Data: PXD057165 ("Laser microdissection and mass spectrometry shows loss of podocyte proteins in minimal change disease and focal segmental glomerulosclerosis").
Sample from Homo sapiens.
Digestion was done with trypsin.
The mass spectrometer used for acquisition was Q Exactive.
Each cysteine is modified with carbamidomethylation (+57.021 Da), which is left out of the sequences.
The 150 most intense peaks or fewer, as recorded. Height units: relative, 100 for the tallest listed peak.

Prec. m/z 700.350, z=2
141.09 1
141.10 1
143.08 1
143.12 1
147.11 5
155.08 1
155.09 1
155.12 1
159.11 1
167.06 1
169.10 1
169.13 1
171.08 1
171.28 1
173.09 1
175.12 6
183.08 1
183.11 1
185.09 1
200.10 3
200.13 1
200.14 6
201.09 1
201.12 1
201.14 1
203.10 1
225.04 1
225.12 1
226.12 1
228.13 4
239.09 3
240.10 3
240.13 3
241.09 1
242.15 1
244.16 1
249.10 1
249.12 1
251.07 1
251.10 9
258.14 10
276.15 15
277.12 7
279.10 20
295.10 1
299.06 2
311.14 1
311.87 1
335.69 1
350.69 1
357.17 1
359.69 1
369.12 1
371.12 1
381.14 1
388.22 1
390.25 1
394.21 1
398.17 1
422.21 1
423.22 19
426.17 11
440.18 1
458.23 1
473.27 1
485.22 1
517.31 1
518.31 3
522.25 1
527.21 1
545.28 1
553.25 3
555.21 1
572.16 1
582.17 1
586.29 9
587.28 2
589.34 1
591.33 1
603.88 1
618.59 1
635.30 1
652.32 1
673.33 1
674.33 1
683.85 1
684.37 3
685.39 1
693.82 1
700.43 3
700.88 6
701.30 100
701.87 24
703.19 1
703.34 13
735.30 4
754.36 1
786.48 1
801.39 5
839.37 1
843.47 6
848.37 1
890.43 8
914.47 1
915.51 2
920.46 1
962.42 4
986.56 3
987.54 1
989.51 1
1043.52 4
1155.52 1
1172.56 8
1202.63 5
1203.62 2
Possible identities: {"NIEELQQQNQR": "99%"}
Molecular formula: C56H94N20O22
Matched intensity: 10%
Backbone bonds with an ion: 7 of 10
Precursor neutral mass: 1398.685 Da
Order not fixed by the main ion series: N1-I2, Q8-Q10
Fragment annotation:
y1 175.12
y4 545.28
y5 673.33
y6 801.39
y7 914.47
y8 1043.52
y9 1172.56
b2 228.13
b3 357.17
y9-NH3 1155.52
a2 200.14
a2 isotope 201.14